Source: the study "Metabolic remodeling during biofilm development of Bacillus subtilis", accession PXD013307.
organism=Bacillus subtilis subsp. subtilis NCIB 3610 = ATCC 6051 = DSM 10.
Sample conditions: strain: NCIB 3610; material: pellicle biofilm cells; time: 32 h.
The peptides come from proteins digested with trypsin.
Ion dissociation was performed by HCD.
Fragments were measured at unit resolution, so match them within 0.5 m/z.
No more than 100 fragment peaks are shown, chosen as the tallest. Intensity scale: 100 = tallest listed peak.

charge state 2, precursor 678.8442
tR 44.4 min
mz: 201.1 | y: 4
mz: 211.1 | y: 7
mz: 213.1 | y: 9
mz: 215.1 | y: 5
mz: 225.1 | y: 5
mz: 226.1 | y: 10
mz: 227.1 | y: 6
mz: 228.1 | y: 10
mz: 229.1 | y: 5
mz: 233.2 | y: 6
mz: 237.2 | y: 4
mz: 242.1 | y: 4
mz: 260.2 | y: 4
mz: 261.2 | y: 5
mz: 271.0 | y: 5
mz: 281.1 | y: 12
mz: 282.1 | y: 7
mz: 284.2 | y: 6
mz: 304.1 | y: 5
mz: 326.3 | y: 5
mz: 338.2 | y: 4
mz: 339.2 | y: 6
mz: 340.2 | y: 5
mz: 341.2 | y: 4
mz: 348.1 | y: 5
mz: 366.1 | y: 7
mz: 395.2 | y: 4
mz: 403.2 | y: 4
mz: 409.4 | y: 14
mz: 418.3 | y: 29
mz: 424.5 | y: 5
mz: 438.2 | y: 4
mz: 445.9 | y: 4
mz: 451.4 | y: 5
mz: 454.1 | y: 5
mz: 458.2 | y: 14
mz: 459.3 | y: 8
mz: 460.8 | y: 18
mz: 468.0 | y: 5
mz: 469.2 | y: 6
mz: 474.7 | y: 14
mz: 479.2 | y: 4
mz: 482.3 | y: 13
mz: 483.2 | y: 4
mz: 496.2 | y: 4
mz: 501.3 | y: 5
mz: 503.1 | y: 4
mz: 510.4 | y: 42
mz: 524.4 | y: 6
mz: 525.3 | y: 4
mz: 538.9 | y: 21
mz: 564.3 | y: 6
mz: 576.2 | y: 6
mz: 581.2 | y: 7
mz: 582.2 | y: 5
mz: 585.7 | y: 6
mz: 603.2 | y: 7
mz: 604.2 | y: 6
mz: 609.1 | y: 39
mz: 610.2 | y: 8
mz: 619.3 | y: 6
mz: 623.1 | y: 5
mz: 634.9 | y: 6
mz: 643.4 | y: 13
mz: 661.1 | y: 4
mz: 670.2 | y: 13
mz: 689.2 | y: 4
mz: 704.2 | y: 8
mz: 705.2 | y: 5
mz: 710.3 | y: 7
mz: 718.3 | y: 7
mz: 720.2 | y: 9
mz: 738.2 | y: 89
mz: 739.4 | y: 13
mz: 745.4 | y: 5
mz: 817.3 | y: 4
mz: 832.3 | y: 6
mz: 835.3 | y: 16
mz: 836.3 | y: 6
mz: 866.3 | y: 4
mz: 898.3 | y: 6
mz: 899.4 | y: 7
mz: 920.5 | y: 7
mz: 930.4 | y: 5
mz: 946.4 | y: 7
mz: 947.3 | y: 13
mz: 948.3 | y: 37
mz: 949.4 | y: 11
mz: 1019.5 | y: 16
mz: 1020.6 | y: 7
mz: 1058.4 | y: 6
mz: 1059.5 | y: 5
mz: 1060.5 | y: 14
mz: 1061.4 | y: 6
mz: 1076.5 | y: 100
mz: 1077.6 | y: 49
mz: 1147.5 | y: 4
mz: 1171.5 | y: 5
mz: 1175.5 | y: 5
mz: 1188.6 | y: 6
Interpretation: DGSLHVEPIAGVY
Conf.: very high, 99%
Mods: none
Chemical formula: C61H93N15O20
Explained intensity: 57%
Backbone bonds with an ion: 8 of 12
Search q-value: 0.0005
Taxon: Bacillus subtilis
Measured neutral mass: 1355.674 Da
Termini: one end was not made by the enzyme
Stretches of unproven order: D1-S3, L4-V6
Fragment annotation: b11 (1076.5), b7 (738.2), b11 isotope (1077.6), b10++ (510.4), b6 (609.1), b9 (948.3), b8++ (418.3), b11++ (538.9), b8 (835.3), b10 (1019.5), b9++ (474.7), b7 isotope (739.4), a5 (482.3), y2 (281.1), b9 isotope (949.4), b7-H2O (720.2), b6 isotope (610.2), a6 (581.2), b10 isotope (1020.6), a7 (710.3), a9 (920.5), b8 isotope (836.3), b11-H2O (1058.4), y6 (619.3), b12 (1175.5), b9-H2O (930.4), b11-H2O isotope (1059.5), b3 (260.2), y3 (338.2), b8-H2O (817.3)